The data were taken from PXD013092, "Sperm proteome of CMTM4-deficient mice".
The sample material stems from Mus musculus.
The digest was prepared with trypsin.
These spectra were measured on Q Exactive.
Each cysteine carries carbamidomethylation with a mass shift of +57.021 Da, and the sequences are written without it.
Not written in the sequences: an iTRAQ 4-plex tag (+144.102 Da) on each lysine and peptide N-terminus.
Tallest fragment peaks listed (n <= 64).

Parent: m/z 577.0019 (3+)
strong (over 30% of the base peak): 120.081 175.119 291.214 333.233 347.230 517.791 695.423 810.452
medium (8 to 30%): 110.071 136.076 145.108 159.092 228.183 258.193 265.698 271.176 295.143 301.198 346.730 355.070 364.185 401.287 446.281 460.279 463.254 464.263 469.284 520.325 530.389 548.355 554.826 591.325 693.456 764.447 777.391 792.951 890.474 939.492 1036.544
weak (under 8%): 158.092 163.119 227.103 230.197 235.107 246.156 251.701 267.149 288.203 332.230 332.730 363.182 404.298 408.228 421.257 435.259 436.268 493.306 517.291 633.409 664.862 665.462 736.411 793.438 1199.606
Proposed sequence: IKYPEN(+0.98)FFLLR
Confidence: 0.99
Monoisotopic mass: 1727.9854 Da
Annotated peaks: y5 at 695.423 | b6²⁺ at 517.791 | F immonium at 120.081 | y1 at 175.119 | b3²⁺ at 347.230 | y6 at 810.452 | whole tag at 145.108 | Y immonium at 136.076 | y4 at 548.355 | b5²⁺ at 460.279 | y8 at 1036.544 | b2²⁺ at 265.698 | b7²⁺ at 591.325 | y2-NH3 at 271.176 | b1 at 258.193 | b3 at 693.456 | y3 at 401.287 | b2 at 530.389 | y7 at 939.492 | internal FF at 295.143 | y1-NH3 at 158.092 | y2 at 288.203 | y9 at 1199.606 | internal PE at 227.103 | y10²⁺ at 736.411 | internal KY at 436.268 | internal FF-CO at 267.149 | b8²⁺ at 664.862 | a1 at 230.197 | internal FFL at 408.228 | a3 at 665.462